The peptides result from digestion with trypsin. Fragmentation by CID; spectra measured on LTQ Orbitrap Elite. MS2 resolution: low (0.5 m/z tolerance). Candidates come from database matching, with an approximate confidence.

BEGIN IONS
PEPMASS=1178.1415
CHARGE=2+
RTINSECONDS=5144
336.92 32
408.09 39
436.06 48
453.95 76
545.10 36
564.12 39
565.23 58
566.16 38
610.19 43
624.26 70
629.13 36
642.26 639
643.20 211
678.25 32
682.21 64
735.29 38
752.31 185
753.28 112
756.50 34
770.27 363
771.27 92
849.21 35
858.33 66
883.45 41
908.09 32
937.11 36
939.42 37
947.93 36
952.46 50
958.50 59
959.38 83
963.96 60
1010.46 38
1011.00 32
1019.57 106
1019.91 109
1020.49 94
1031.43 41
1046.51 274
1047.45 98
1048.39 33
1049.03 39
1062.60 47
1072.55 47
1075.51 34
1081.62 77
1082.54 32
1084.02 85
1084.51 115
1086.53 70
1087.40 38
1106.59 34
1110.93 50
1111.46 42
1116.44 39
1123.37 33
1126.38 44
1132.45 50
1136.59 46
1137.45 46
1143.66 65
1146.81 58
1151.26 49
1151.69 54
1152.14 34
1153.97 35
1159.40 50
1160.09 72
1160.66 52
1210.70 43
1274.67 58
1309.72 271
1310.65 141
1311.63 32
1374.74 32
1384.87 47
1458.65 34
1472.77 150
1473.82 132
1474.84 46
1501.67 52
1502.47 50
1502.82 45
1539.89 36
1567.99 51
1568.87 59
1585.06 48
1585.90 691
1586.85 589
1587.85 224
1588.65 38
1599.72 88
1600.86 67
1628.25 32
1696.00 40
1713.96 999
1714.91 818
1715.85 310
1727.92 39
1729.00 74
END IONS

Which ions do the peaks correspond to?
{"b7-H2O": 610.19, "y6-H2O": 624.26, "y6": 642.26, "y6 13C": 643.20, "y7-H2O": 752.31, "y7-H2O 13C": 753.28, "b8": 756.50, "y7": 770.27, "y7 13C": 771.27, "y8": 883.45, "b10": 952.46, "b19^2": 1019.91, "y9": 1046.51, "y9 13C": 1047.45, "b11": 1081.62, "b11 13C": 1082.54, "b20^2": 1084.51, "b12": 1210.70, "y11": 1274.67, "b13": 1309.72, "b13 13C": 1310.65, "b14": 1472.77, "b14 13C": 1473.82, "b15-NH3": 1568.87, "b15": 1585.90, "b15 13C": 1586.85, "y14": 1599.72, "y14 13C": 1600.86, "b16-H2O": 1696.00, "b16": 1713.96, "b16 13C": 1714.91, "y15": 1727.92}

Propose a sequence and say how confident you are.
#1 VIGTGTVKPVEEVYIQPQVEGL	0.99